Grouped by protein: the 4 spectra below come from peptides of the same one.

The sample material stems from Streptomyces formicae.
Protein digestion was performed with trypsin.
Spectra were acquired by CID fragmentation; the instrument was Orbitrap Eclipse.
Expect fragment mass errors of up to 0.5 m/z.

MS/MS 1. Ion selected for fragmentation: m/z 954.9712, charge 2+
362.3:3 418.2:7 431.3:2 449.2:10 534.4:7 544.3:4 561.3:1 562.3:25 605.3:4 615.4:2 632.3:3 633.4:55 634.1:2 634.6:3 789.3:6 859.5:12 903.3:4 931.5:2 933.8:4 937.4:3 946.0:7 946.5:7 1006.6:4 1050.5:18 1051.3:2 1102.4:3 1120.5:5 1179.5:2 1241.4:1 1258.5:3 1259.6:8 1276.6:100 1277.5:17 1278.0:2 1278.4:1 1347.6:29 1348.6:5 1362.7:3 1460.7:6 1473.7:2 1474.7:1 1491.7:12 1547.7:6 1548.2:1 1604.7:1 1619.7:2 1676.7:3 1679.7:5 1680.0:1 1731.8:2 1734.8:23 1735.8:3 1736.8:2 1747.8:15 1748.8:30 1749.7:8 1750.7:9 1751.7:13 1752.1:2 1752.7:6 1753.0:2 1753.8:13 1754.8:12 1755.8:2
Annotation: y(4) 418.2, y(8) 789.3, y(9) 903.3, y(10) 1050.5, y(12) 1276.6, y(13) 1347.6, y(14) 1460.7, y(15) 1547.7, b(1) 362.3, b(2) 449.2, b(3) 562.3, b(4) 633.4, b(6) 859.5, b(7) 1006.6, b(8) 1120.5, b(11) 1362.7, b(12) 1491.7, b(15) 1734.8, y(12)-H2O 1258.5, y(12)-NH3 1259.6, b(3)-H2O 544.3, b(4)-H2O 615.4, b(12)-H2O 1473.7, a(3) 534.4, a(4) 605.3, precursor-H2O^2+ 946.0, y(10) isotope 1051.3, y(12) isotope 1277.5, y(13) isotope 1348.6, b(15) isotope 1735.8
Proposed sequence: (+304.21)-GSLAPEFNGGQEGADR, firm

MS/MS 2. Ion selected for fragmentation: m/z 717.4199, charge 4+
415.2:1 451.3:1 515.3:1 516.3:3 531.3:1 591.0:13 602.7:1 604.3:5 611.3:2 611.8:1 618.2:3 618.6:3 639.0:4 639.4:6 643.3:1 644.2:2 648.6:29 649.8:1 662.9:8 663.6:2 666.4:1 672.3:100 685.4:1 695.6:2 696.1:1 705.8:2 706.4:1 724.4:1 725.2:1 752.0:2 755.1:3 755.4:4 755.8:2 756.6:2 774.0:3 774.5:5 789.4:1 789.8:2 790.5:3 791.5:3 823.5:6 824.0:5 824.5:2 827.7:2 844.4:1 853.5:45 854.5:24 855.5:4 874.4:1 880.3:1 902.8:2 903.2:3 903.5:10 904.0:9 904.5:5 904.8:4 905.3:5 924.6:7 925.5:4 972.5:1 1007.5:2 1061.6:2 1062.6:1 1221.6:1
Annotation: y(9) 853.5, y(10) 924.6, b(3) 604.3, b(6)^2+ 591.0, b(7)^2+ 639.4, b(10)^2+ 774.0, b(11)^2+ 823.5, b(12)^2+ 903.5, b(13)^3+ 648.6, b(14)^3+ 672.3, y(9) isotope 854.5, y(10) isotope 925.5
Proposed sequence: (+304.21)-ALDSGK(+304.21)PLGVVC(+57.02)HAPAALLAAAR, firm

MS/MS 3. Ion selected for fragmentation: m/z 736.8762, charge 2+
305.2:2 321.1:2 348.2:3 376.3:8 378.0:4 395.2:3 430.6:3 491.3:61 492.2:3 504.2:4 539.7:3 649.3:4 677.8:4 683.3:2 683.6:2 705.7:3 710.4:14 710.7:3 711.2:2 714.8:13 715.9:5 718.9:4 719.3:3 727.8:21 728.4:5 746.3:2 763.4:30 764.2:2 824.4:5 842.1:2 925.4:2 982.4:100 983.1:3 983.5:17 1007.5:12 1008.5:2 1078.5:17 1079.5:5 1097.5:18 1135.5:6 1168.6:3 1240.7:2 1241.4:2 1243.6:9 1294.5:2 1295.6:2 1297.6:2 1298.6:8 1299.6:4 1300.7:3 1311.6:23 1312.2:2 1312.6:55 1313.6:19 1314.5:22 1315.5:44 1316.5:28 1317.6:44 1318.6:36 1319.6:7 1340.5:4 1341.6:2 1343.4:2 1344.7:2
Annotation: y(3) 395.2, y(6) 710.4, y(7) 824.4, y(8) 925.4, y(9) 982.4, y(10) 1097.5, b(1) 376.3, b(2) 491.3, b(4) 649.3, b(5) 763.4, b(7) 1007.5, b(8) 1078.5, b(9) 1135.5, b(10) 1298.6, y(2)-NH3 321.1, b(5)-NH3 746.3, a(1) 348.2, precursor-H2O^2+ 727.8, b(2) isotope 492.2, b(7) isotope 1008.5, b(10) isotope 1299.6
Proposed sequence: (+304.21)-ADGTNPFAGYR, firm

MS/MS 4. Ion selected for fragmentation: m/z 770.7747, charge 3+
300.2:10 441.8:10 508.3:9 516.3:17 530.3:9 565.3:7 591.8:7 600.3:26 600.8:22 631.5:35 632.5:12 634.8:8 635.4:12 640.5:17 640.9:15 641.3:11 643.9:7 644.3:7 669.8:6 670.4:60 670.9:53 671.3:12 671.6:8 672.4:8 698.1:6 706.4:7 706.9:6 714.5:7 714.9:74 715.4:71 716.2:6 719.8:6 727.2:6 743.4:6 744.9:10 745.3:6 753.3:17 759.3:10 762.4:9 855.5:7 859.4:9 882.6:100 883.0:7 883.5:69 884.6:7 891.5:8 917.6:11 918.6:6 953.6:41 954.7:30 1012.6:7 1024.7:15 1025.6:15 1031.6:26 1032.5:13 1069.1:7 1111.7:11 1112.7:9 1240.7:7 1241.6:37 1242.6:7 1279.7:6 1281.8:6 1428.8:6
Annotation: y(4) 530.3, y(6) 672.4, y(8) 882.6, y(8)^2+ 441.8, y(9) 953.6, y(10) 1024.7, y(11) 1111.7, y(12)^2+ 591.8, y(13) 1279.7, y(13)^2+ 640.5, b(3) 631.5, b(6) 917.6, b(7) 1031.6, b(7)^2+ 516.3, b(9)^2+ 600.3, b(10)^2+ 643.9, b(12) 1428.8, b(12)^2+ 714.9, b(15)^2+ 855.5, b(18)^2+ 1012.6, b(4)-H2O 714.5, b(11)-H2O^2+ 670.4, b(3) isotope 632.5, b(6) isotope 918.6, y(9) isotope 954.7, b(7) isotope 1032.5, y(11) isotope 1112.7
Proposed sequence: (+304.21)-NLVTGQNPASAAPLAAELLR, firm

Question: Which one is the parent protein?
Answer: ThiJ/PfpI family protein (KY5_0470, A0A291Q1V6).

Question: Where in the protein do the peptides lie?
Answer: GSLAPEFNGGQEGADR (60-75), ALDSGKPLGVVCHAPAALLAAAR (128-150), ADGTNPFAGYR (151-161), NLVTGQNPASAAPLAAELLR (209-228).

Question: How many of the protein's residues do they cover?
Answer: 70 of 231 residues covered (30%).